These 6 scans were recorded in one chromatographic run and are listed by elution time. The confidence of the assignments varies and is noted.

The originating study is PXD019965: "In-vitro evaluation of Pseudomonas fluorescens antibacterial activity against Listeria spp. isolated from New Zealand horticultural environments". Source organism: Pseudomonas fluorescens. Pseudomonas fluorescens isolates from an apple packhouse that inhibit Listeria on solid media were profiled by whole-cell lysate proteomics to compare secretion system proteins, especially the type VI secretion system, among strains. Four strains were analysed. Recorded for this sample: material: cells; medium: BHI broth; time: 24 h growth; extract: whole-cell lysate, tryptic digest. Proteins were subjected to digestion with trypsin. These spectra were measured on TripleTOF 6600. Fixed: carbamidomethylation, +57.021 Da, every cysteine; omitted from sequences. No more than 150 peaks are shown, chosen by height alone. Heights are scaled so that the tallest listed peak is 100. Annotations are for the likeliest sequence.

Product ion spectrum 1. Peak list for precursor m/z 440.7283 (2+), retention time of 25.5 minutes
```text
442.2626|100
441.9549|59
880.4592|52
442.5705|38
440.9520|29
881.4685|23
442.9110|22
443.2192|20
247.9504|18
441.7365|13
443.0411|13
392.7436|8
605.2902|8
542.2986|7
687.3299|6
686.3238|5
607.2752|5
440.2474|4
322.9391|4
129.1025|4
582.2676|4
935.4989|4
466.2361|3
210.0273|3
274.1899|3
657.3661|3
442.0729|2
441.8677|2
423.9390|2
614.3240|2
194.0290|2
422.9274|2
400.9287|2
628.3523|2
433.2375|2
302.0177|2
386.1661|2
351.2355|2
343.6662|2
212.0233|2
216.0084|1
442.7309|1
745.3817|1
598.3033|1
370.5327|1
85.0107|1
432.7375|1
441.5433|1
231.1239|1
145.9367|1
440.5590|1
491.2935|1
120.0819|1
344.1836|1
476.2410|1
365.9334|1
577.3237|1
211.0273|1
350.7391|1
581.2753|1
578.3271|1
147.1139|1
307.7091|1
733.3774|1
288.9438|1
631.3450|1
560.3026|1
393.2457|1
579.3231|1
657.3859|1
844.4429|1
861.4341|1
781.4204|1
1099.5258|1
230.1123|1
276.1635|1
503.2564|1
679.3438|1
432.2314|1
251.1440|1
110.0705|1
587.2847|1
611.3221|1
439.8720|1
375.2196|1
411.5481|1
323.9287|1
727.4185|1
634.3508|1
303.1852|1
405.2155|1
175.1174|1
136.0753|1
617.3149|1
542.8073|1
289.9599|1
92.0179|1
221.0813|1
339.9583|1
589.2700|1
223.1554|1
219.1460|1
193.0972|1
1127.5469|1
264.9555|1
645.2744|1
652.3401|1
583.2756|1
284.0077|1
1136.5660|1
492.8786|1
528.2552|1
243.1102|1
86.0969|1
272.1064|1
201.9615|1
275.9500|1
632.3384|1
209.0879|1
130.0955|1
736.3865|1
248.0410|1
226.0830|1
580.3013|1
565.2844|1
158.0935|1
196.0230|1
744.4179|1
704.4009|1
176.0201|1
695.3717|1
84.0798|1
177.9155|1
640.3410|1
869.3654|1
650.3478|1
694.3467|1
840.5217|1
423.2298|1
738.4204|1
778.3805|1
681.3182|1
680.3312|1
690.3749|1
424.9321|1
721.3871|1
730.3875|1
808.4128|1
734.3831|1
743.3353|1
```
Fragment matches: y_1 (175.12), y_2 (274.19), y_4 (476.24), y_5 (605.29), y_6 (733.38), b_3 (405.22), b_5 (607.28), y_1-17 (158.09), y_4-17^2+ (230.11), y_5-18 (587.28), b_5-18 (589.27), parent (880.46), Imm-K-17 (84.08), Imm-F (120.08), y_6 isotope (734.38), parent isotope (881.47)
Putative peptide: FKESDVR, probability 50%

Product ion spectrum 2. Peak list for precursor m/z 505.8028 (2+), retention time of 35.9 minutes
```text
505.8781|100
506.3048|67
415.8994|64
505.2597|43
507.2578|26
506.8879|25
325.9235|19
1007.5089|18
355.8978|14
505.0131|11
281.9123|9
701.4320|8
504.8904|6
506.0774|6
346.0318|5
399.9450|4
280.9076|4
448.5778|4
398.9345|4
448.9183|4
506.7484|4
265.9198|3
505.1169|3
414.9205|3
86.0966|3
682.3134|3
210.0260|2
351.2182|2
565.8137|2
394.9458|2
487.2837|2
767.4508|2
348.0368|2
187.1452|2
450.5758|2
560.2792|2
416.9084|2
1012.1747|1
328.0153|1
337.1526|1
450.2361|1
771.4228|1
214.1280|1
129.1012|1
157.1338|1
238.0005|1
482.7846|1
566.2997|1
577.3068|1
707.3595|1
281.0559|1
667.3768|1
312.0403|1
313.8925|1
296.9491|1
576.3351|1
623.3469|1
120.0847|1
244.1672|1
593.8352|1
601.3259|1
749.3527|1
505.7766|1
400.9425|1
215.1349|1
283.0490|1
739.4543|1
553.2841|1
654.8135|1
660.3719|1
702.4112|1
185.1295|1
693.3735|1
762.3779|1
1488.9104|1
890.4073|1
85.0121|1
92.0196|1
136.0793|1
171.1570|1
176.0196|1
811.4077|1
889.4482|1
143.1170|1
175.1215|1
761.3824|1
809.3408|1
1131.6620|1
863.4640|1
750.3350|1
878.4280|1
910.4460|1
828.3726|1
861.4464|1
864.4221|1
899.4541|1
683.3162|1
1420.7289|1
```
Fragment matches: none
Putative peptide: not identified

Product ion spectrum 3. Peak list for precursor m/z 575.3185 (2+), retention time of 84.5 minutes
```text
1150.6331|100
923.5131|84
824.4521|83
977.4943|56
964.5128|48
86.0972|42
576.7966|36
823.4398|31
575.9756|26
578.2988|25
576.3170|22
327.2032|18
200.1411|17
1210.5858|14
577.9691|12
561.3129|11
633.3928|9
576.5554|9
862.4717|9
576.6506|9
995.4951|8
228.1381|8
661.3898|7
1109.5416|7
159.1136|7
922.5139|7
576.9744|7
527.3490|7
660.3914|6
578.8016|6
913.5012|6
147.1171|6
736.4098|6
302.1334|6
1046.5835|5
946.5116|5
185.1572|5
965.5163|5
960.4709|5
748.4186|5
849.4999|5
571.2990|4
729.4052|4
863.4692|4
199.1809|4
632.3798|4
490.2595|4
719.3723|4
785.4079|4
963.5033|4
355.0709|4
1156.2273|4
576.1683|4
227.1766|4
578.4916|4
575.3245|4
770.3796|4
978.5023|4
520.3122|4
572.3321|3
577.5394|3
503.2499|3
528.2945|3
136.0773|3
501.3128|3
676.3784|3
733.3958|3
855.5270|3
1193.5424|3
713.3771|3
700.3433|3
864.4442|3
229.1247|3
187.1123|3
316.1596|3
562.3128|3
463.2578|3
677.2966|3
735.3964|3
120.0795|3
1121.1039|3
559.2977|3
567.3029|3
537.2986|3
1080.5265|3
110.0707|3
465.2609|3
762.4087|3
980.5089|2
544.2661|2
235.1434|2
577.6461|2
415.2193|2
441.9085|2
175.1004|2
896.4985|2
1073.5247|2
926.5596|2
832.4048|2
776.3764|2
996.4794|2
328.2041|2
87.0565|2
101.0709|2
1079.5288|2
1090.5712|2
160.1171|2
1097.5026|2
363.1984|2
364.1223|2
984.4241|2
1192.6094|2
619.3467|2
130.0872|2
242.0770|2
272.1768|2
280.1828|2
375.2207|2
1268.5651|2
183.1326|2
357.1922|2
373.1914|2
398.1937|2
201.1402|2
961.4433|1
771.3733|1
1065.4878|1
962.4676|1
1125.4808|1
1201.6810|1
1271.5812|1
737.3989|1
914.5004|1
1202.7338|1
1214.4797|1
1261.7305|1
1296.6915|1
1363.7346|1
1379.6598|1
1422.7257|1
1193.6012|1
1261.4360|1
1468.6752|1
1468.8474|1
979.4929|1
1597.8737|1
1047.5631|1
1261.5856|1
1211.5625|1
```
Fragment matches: none
Putative peptide: unknown

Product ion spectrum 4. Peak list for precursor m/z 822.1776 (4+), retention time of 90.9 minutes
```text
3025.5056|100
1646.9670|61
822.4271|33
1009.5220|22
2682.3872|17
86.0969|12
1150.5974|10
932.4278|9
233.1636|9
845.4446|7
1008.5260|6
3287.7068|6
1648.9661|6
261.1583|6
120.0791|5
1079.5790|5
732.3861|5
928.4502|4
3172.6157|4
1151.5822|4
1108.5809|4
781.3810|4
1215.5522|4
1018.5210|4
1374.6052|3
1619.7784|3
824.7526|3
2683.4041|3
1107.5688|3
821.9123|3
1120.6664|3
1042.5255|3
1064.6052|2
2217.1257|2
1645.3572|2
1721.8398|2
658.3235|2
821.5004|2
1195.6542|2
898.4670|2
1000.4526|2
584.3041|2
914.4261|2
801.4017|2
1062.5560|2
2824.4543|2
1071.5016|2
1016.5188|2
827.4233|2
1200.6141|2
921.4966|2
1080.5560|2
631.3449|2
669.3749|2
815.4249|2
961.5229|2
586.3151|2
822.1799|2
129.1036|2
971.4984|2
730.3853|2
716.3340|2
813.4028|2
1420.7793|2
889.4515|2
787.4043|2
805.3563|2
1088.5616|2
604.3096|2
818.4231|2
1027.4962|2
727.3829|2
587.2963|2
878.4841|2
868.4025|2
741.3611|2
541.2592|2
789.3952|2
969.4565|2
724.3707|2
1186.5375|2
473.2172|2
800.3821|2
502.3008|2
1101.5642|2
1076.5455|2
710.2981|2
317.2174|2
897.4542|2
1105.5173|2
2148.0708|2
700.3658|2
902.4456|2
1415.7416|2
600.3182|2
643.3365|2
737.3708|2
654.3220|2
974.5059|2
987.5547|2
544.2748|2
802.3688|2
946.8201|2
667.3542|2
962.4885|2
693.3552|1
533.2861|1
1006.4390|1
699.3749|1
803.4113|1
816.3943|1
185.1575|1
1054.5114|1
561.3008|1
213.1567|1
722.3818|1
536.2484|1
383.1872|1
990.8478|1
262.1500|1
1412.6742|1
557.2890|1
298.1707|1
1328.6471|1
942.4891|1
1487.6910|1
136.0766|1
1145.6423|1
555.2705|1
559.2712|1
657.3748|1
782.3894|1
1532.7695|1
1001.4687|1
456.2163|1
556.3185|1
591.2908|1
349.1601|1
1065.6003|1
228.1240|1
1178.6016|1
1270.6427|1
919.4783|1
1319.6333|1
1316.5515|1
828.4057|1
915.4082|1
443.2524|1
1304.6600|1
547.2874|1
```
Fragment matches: none
Putative peptide: unidentified

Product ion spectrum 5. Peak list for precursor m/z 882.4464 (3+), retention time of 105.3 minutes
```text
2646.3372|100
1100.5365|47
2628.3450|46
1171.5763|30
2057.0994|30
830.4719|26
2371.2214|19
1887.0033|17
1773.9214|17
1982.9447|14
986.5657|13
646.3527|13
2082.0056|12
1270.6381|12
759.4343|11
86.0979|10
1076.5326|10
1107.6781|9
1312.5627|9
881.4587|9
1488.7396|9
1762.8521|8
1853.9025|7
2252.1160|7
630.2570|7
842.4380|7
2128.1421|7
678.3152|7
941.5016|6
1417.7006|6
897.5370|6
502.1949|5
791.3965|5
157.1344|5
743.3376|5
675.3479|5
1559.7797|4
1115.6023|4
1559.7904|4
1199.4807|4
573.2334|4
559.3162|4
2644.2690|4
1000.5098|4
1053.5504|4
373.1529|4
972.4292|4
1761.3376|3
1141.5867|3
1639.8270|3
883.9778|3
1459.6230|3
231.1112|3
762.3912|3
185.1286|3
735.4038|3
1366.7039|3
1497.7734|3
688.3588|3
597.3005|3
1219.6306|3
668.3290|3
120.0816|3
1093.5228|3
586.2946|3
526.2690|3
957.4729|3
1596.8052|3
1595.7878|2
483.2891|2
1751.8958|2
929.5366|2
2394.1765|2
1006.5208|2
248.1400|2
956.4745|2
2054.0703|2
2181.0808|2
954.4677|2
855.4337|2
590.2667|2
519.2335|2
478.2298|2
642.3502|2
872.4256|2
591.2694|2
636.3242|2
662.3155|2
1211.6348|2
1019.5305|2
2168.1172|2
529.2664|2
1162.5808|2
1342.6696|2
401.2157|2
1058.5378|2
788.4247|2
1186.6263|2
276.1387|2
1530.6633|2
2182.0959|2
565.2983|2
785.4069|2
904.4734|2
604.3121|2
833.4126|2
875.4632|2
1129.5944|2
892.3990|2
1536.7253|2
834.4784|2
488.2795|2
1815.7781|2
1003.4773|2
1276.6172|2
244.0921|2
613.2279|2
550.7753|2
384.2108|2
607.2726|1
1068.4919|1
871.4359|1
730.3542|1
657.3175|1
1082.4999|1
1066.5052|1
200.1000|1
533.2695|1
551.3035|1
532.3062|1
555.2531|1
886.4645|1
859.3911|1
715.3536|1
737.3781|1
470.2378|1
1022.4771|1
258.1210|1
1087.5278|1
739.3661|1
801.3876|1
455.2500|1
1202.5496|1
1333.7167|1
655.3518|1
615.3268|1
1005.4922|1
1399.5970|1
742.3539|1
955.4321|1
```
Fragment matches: none
Putative peptide: none found
Several fragments fit a peptide of similar m/z: FGVSAAAASAGPAAAAAVVEEQTEFNVMLTEAGEKK/4 at m/z 881.44, with y_5 (532.31), b_6 (533.27), b_7 (604.31), b_8 (675.35), b_10 (833.41), y_9 (1006.52), y_11 (1219.63), b_17 (1342.67), y_12 (1366.70), y_16 (1853.90), y_17 (1982.94), y_18 (2082.01), y_19 (2181.08), y_20 (2252.12), y_22 (2394.18)

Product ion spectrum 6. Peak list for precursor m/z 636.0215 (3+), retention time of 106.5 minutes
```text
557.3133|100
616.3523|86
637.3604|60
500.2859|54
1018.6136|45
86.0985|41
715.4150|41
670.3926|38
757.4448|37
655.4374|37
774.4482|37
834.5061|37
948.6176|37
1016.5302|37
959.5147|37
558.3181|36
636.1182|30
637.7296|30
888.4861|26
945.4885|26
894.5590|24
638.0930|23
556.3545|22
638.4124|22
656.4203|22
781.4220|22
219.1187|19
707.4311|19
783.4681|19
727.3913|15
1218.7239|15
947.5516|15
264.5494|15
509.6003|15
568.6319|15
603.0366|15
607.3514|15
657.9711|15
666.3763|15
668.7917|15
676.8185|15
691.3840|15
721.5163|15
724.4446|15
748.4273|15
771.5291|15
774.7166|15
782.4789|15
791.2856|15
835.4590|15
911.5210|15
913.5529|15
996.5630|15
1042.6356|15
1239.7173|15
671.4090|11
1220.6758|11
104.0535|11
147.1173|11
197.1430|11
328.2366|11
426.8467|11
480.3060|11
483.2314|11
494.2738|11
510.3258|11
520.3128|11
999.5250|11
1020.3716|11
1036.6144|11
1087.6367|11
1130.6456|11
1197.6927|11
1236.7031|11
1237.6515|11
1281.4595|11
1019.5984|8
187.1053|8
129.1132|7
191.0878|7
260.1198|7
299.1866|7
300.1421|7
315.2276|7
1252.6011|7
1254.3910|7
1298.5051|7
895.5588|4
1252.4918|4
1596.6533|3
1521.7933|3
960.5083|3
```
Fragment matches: y_4 (500.29), y_5 (557.31), y_6 (670.39), y_9 (959.51), y_13^2+ (691.38), b_9 (834.51), b_10 (947.55), b_11 (1018.61), b_13 (1236.70), b_14-18^2+ (666.38), Imm-L/I (86.10), Imm-M (104.05), Imm-R (129.11), y_5 isotope (558.32)
Putative peptide: GGLLALTHALAMSLGPEVR, probability 55%